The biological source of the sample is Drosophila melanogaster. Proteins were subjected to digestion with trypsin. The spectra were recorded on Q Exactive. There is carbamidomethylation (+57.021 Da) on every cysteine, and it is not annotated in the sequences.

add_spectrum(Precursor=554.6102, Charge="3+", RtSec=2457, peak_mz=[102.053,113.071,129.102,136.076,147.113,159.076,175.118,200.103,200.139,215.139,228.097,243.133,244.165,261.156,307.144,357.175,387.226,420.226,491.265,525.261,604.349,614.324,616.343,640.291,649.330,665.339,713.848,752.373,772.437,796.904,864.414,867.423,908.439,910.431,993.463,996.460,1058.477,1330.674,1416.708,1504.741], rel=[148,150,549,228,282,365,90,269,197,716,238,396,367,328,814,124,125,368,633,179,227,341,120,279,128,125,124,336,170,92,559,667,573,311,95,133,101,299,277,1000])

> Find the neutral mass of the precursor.
Neutral mass: 1660.809 Da; formula: (m/z − 1.00728) × 3.

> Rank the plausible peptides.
{"ASSSGGAKEDPAIAICK": "secure, 99%"}

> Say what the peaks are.
102.053 (imm(E)), 129.102 (y1-H2O), 147.113 (y1), 159.076 (b2), 228.097 (b3-H2O), 307.144 (y2), 420.226 (y3), 491.265 (y4), 604.349 (y5), 665.339 (y13++), 752.373 (y15++), 772.437 (y7), 1058.477 (b12), 1416.708 (y14)